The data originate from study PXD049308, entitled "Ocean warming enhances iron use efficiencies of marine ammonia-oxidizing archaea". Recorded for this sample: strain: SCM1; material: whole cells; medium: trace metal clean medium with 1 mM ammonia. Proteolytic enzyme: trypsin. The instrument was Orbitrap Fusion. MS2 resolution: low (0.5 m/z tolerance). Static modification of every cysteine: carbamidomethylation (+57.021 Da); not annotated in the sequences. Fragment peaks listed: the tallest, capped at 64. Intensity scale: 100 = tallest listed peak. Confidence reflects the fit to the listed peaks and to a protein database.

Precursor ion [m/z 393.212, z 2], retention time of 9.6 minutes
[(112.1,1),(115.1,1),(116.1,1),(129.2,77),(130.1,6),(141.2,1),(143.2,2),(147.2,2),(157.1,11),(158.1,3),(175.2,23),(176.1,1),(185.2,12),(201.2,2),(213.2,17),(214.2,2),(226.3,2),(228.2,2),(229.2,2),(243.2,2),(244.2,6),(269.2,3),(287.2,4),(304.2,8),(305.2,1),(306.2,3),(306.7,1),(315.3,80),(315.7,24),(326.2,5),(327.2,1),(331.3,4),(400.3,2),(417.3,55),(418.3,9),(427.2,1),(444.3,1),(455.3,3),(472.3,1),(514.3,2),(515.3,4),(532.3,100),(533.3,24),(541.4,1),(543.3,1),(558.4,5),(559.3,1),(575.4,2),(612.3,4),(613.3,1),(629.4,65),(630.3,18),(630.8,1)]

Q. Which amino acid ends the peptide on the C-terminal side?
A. Arginine, written R.

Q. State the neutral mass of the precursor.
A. With 1.00728 as the proton mass, (m/z − 1.00728) × 2 = 784.409 Da.

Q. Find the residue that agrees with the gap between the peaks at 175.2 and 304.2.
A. It works out to 129.0, which fits glutamate (E) (residue mass 129.0).

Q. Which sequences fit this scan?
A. GVPDIER
ID confidence: 0.99

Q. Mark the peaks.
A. 129.2 a2, 157.1 b2, 175.2 y1, 287.2 y2-NH3, 304.2 y2, 315.3 y5++, 417.3 y3, 418.3 y3 M+1, 514.3 y4-H2O, 515.3 y4-NH3, 532.3 y4, 533.3 y4 M+1, 612.3 y5-NH3, 613.3 y5-NH3 M+1, 629.4 y5, 630.3 y5 M+1